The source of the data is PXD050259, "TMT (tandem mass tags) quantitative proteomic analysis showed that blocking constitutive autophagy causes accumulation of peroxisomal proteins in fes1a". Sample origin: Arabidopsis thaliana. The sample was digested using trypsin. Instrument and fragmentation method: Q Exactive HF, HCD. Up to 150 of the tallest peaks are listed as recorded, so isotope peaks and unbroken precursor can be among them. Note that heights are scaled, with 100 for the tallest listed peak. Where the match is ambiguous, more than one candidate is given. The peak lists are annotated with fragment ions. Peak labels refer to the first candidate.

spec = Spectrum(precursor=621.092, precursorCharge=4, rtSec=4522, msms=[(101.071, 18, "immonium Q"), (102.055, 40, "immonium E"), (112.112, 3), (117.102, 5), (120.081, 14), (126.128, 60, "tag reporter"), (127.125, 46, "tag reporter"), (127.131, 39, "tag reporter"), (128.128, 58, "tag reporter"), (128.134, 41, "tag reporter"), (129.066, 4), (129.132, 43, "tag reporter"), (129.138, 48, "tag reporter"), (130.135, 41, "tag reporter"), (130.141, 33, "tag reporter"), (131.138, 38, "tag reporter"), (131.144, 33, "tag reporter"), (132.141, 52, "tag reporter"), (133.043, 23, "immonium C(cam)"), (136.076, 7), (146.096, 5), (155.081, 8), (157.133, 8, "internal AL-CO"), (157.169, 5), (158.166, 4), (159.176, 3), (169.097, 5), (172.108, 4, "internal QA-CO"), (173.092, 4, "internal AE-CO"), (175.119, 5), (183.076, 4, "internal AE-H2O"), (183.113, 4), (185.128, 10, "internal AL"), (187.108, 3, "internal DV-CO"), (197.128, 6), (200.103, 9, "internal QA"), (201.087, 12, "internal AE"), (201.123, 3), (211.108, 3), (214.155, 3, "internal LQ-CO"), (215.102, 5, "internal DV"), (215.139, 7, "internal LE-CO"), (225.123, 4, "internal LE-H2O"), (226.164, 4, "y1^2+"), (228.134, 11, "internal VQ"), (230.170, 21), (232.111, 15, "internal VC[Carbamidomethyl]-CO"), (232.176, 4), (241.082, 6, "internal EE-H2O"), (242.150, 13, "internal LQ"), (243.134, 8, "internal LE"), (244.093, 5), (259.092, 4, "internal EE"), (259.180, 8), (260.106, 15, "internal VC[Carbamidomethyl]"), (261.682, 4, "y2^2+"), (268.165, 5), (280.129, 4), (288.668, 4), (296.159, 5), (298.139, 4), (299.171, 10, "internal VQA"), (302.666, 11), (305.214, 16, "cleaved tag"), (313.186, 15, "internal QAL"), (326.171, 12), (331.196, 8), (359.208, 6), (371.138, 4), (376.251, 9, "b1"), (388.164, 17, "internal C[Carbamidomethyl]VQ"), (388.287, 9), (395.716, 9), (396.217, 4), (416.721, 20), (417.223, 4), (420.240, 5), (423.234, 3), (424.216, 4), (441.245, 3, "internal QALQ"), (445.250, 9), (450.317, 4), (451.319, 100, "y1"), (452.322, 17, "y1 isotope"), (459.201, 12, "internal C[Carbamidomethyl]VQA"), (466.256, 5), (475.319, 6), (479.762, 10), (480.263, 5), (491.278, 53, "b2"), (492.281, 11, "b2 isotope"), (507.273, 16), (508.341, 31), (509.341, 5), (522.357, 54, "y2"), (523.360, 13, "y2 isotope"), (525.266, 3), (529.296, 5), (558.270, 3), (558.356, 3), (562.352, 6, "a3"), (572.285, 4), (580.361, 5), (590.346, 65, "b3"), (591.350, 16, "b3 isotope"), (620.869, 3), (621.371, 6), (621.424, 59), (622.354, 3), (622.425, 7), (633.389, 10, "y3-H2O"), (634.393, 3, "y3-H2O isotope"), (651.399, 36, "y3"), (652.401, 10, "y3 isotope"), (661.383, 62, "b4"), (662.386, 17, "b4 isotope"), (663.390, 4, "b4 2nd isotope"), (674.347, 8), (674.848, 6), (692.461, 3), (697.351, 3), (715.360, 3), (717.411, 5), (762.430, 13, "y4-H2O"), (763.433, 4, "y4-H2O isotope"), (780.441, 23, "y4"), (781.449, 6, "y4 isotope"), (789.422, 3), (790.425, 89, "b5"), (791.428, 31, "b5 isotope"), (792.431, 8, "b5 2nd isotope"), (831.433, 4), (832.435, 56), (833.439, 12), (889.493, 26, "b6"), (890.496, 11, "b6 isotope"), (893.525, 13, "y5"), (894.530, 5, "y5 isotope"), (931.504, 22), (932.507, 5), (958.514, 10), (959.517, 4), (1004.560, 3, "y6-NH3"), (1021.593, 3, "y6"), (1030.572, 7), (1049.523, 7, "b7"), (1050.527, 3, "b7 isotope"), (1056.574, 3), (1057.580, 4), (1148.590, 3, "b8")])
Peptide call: [TMTpro]-ADVAEVC[Carbamidomethyl]VQALQLEEAK[TMTpro]
Match probability: 99%
Intensity explained: 73%; Observed mass: 2480.339 Da; Residues whose order the peaks leave open: Q9-L11